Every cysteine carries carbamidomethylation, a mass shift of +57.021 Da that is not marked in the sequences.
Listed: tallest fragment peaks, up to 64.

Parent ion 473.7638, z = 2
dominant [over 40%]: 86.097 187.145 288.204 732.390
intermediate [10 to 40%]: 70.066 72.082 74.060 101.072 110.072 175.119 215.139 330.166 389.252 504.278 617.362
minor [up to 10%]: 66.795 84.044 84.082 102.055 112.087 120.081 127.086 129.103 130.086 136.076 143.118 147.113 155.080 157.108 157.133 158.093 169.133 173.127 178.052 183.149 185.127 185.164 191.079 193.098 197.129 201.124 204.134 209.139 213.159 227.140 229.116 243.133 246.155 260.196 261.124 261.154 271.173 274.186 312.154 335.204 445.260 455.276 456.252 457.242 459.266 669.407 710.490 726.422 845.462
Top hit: TLDIDTIR, 99%
Chemical formula: C40H71N11O15
Monoisotopic mass: 945.5131 Da
Error: -0.1 ppm
Explained intensity: 65%
Backbone bonds with an ion: 6 of 7
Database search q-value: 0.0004
Source protein: tetrahydrofolate synthase (fgs, A0ABY3Z699)
Position in protein: 365-372
Taxon: Streptomyces rimosus
Measured neutral mass: 945.513 Da
Explained peaks: y1 = 175.119, y2 = 288.204, y3 = 389.252, y4 = 504.278, y5 = 617.362, y6 = 732.390, b2 = 215.139, b3 = 330.166, y1-H2O = 157.108, y1-NH3 = 158.093, y2-NH3 = 271.173, b2-H2O = 197.129, b3-H2O = 312.154, a1 = 74.060, a2 = 187.145, int(LD-CO) = 201.124, int(LD) = 229.116, Imm-L/I = 86.097, Imm-R-NH3 = 112.087

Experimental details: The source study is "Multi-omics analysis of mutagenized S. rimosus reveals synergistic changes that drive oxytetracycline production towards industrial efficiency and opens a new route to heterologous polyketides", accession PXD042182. Origin (species): Streptomyces rimosus subsp. rimosus. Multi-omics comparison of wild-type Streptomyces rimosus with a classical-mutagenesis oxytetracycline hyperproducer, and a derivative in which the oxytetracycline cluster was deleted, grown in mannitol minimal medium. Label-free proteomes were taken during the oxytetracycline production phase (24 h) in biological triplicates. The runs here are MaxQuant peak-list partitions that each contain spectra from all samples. The sample: material: cells. enzyme=trypsin. The mass spectrometer was Q Exactive HF. Peaks come from MaxQuant's processed lists, in which most multiply charged fragments are given as 1+.